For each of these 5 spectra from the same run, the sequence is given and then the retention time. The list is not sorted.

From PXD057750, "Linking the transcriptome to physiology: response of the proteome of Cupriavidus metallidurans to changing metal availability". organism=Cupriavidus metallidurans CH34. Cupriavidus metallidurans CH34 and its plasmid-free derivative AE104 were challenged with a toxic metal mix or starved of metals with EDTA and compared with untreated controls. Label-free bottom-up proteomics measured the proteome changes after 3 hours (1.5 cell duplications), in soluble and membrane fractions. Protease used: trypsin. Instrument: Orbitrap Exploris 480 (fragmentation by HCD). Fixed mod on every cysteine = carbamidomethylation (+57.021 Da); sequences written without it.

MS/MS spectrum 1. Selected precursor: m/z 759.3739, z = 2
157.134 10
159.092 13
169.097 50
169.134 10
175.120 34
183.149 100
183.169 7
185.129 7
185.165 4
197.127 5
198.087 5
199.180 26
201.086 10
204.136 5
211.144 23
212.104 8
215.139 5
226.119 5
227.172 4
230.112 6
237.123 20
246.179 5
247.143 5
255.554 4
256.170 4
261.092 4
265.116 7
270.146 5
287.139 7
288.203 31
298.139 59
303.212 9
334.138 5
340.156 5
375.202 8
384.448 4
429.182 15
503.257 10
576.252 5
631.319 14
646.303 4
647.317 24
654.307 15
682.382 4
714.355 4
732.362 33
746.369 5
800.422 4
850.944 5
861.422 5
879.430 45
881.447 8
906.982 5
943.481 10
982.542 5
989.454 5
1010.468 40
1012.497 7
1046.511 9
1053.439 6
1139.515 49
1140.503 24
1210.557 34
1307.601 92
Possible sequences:
#1 PIPAEMFTQQAER	firm, 99%
Peak labels: 175.120 y_1, 375.202 y_3, 503.257 y_4, 631.319 y_5, 732.362 y_6, 879.430 y_7, 1010.468 y_8, 1139.515 y_9, 1210.557 y_10, 1307.601 y_11, 654.307 y_11²⁺, 211.144 b_2, 287.139 y_2-NH3, 714.355 y_6-H2O, 861.422 y_7-H2O, 183.149 a_2, 169.097 PA internal, 201.086 AE internal, 212.104 TQ-H2O internal, 230.112 TQ internal, 261.092 EM internal, 298.139 PAE internal, 429.182 PAEM internal, 576.252 PAEMF internal
RT: 109.9 min

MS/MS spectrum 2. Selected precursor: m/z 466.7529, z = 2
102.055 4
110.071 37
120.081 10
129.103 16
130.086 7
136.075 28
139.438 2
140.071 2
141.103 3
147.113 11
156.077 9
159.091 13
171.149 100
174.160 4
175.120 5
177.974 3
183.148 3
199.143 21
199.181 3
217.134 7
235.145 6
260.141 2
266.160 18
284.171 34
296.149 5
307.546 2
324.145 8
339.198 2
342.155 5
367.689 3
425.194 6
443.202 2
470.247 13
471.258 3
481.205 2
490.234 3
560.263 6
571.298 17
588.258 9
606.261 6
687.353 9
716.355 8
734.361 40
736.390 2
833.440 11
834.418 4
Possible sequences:
#1 VVYTWHK	firm, 99%
Peak labels: 147.113 y_1, 284.171 y_2, 470.247 y_3, 571.298 y_4, 734.361 y_5, 367.689 y_5²⁺, 833.440 y_6, 199.143 b_2, 129.103 y_1-H2O, 130.086 y_1-NH3, 266.160 y_2-H2O, 716.355 y_5-H2O, 171.149 a_2, 296.149 WH-CO internal, 324.145 WH internal, 425.194 TWH internal, 588.258 YTWH internal, 110.071 H immonium, 136.075 Y immonium, 159.091 W immonium
RT: 61.6 min

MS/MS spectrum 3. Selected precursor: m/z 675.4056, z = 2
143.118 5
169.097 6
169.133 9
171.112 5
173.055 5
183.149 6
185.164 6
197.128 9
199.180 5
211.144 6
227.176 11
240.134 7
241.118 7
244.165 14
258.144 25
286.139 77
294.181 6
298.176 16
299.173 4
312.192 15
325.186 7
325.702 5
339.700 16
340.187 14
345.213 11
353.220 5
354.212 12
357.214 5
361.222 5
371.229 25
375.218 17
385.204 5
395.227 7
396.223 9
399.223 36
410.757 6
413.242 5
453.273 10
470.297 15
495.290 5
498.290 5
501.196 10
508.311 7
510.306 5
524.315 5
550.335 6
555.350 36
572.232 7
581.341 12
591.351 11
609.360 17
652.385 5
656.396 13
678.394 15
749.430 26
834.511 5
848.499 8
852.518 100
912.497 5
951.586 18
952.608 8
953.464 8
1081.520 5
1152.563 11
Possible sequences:
#1 N(+0.98)GLLVPVTPITPK	firm, 98%
Peak labels: 244.165 y_2, 345.213 y_3, 555.350 y_5, 656.396 y_6, 852.518 y_8, 951.586 y_9, 173.055 b_2, 286.139 b_3, 399.223 b_4, 498.290 b_5, 834.511 y_8-H2O, 258.144 a_3, 371.229 a_4, 470.297 a_5, 143.118 GL-CO internal, 169.133 VP-CO internal, 171.112 GL internal, 183.149 PI-CO internal, 197.128 VP internal, 199.180 LL-CO internal, 211.144 PI internal, 227.176 LL internal, 294.181 TPI-H2O internal, 298.176 PVT internal, 312.192 TPI internal, 395.227 PVTP internal, 413.242 TPIT internal, 508.311 PVTPI internal, 609.360 PVTPIT internal
RT: 116.5 min

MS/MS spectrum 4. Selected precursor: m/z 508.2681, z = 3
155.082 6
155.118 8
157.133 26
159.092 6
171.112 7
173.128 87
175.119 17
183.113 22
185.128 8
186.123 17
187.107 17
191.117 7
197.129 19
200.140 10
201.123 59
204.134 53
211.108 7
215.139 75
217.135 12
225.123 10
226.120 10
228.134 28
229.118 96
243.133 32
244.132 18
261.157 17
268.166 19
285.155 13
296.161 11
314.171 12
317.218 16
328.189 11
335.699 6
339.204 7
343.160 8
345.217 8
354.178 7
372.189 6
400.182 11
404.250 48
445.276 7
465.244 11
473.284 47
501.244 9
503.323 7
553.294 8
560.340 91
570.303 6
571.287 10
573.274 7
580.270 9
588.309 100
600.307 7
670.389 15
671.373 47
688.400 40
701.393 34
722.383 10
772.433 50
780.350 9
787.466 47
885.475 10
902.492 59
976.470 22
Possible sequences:
#1 SLFAKPVAEN(+0.98)GFNK	firm, 98%
Peak labels: 261.157 y_2, 465.244 y_4, 580.270 y_5, 780.350 y_7, 976.470 y_9, 588.309 y_11²⁺, 201.123 b_2, 244.132 y_2-NH3, 183.113 b_2-H2O, 173.128 a_2, 268.166 PVA internal
RT: 61.4 min

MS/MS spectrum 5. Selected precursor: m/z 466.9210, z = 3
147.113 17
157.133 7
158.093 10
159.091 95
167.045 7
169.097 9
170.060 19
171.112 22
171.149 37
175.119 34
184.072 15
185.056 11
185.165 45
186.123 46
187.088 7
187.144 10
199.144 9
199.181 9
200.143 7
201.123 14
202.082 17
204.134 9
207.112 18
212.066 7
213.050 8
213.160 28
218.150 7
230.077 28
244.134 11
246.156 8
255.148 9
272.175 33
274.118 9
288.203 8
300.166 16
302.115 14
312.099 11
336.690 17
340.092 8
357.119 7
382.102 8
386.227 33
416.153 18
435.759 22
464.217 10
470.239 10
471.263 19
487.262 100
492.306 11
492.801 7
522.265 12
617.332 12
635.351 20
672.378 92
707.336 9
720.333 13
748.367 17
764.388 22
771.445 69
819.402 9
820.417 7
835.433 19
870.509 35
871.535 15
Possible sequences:
#1 NDWIVVGKPQSR	firm, 99%
Peak labels: 175.119 y_1, 487.262 y_4, 244.134 y_4²⁺, 672.378 y_6, 336.690 y_6²⁺, 771.445 y_7, 386.227 y_7²⁺, 870.509 y_8, 435.759 y_8²⁺, 492.306 y_9²⁺, 230.077 b_2, 416.153 b_3, 158.093 y_1-NH3, 470.239 y_4-NH3, 212.066 b_2-H2O, 213.050 b_2-NH3, 202.082 a_2, 171.149 VV-CO internal, 185.165 IV-CO internal, 186.123 GK internal, 199.144 VV internal, 213.160 IV internal, 274.118 DW-CO internal, 302.115 DW internal, 159.091 W immonium
RT: 54.2 min